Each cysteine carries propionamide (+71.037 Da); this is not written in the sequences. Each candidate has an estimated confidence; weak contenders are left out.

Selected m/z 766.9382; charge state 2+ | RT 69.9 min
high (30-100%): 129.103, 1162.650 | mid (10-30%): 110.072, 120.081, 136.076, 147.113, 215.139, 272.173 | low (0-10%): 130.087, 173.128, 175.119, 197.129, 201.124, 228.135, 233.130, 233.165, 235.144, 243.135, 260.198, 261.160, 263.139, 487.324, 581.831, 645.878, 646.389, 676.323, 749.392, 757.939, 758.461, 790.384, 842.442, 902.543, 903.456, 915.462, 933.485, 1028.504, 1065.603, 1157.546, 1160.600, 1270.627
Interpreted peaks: y1 +K = 147.113; y2 +L = 260.198; y4 +NI = 487.324; y9 = 902.543; y10 +Y = 1065.603; y11 +P = 1162.650; y11 2+ = 581.831; y12 2+ +K = 645.878; b2 +EL = 243.135; b11 = 1160.600; y1-H2O = 129.103; y1-NH3 = 130.087; b9-H2O = 915.462; a2 = 215.139; precursor-H2O 2+ = 757.939; internal-IN = 228.135; immonium Y = 136.076
Ranking:
* ELKPYGSSAINILK (99%)
PTMs: none
Formula: C70H117N17O21
Calculated mass: 1531.8610 Da
Bonds covered: 8 of 13
Order not shown by the fragments: E1-L2, G6-I10

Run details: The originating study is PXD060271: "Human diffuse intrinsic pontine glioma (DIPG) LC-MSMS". Sample source (organism): Homo sapiens. Digestion enzyme: trypsin. The mass spectrometer used was Q Exactive HF, with HCD as the fragmentation method.